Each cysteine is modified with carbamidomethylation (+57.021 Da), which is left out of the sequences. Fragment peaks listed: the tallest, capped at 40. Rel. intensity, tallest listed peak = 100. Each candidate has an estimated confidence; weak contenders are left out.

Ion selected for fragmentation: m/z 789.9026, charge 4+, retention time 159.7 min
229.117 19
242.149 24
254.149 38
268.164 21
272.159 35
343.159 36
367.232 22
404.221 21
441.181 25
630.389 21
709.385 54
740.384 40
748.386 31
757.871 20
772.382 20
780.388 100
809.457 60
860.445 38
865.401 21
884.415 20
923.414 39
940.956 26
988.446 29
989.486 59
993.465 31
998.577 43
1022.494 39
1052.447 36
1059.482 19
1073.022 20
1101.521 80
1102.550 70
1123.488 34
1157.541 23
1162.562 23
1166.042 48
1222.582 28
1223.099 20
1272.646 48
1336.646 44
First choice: GLTIVGTALEGTYLENHDQGQQAEQSLRK
Estimated probability: 90%
Molecular formula: C134H218N40O48
Explained intensity: 30%
Cleavages seen: 10 of 28
Source protein: Solute carrier family 12 member 5 isoform X1 (slc12a5a, A0AC58JWE2)
Observed mass: 3155.581 Da
Residues the ladder does not order: G1-T3, I4-A8, E15-D18, Q19-A23, E24-K29
Peak identities:
254.149 y6^3
272.159 b3
367.232 b4-H2O
884.415 y15^2
940.956 y16^2
1022.494 y17^2
1073.022 y18^2
1101.521 y19^2
1157.541 y20-NH3^2
1166.042 y20^2
1222.582 y21^2
1272.646 y11

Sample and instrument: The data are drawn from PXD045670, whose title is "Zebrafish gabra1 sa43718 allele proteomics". The sample analysed here came from Danio rerio. Experimental condition: material: whole brain homogenate. For digestion, trypsin was used. These spectra were measured on Q Exactive.